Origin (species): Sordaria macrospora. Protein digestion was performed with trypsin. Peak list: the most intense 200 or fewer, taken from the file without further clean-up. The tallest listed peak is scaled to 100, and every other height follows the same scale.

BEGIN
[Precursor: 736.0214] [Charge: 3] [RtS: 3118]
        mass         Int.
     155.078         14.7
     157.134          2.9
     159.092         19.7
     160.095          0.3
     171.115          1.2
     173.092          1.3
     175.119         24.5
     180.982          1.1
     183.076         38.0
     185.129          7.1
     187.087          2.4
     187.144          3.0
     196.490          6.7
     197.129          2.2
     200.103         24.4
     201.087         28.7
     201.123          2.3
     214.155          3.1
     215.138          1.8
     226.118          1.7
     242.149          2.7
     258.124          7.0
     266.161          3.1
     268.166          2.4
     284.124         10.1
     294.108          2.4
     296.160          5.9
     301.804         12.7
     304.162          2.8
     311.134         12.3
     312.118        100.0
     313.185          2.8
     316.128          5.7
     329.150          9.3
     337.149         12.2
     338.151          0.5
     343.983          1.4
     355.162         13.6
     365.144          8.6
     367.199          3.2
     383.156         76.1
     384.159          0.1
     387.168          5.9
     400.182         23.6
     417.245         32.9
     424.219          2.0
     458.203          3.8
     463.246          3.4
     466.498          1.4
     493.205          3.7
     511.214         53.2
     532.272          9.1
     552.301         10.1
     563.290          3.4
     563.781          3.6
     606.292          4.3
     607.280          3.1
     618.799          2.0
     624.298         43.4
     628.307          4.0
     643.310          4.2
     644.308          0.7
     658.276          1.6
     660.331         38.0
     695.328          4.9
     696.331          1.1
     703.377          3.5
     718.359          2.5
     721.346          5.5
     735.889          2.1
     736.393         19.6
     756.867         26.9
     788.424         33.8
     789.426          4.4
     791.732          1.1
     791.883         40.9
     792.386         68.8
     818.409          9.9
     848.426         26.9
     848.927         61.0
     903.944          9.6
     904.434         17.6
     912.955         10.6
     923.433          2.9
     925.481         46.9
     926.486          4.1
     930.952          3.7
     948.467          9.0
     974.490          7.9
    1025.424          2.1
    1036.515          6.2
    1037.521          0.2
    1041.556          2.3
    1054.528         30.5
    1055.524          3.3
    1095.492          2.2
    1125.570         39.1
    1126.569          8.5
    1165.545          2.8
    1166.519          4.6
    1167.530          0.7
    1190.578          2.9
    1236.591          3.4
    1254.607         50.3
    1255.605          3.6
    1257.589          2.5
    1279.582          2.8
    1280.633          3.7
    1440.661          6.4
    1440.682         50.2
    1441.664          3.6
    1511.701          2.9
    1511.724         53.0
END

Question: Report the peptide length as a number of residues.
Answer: Number of residues: 19.

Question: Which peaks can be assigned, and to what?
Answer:
  175.119 y1 +R
  304.162 y2 +E
  417.245 y3 +I
  532.272 y4 +D
  660.331 y5 +Q
  788.424 y6 +K
  925.481 y7 +H
  463.246 y7²⁺
  1054.528 y8 +E
  1125.570 y9 +A
  563.290 y9²⁺
  1254.607 y10 +E
  1440.682 y11 +W
  1511.724 y12 +A
  791.883 y13²⁺ +A
  848.426 y14²⁺ +L
  183.076 b2 +[Gln->pyro-Glu]-QA
  312.118 b3 +E
  383.156 b4 +A
  511.214 b5 +Q
  624.298 b6 +L
  695.328 b7 +A
  258.124 y4-NH3²⁺
  643.310 y5-NH3
  1036.515 y8-H2O
  1236.591 y10-H2O
  618.799 y10-H2O²⁺
  903.944 y15-NH3²⁺
  294.108 b3-H2O
  365.144 b4-H2O
  493.205 b5-H2O
  606.292 b6-H2O
  284.124 a3
  355.162 a4
  157.134 int(LA-CO)
  173.092 int(AE-CO)
  185.129 int(LA)
  200.103 int(AQ)
  201.087 int(AE)
  214.155 int(QL-CO)
  242.149 int(QL)
  266.161 int(HK)
  313.185 int(AQL)
  316.128 int(WE)
  387.168 int(AWE)
  400.182 int(AEAQ)
  458.203 int(AAWE)
  159.092 immonium W
  160.095 immonium W 13C
  384.159 b4 13C
  644.308 y5-NH3 13C
  696.331 b7 13C
  789.426 y6 13C
  792.386 y13²⁺ 13C
  926.486 y7 13C
  1037.521 y8-H2O 13C
  1055.524 y8 13C
  1126.569 y9 13C
  1255.605 y10 13C

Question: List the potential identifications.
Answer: [Gln->pyro-Glu]-QAEAQLAAWEAEHKQDIER
Chance of being right: 0.99

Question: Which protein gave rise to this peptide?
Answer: RNA polymerase II transcription factor B subunit 3 (SMACR_05776, A0A8S8ZK43), residues 131 to 149.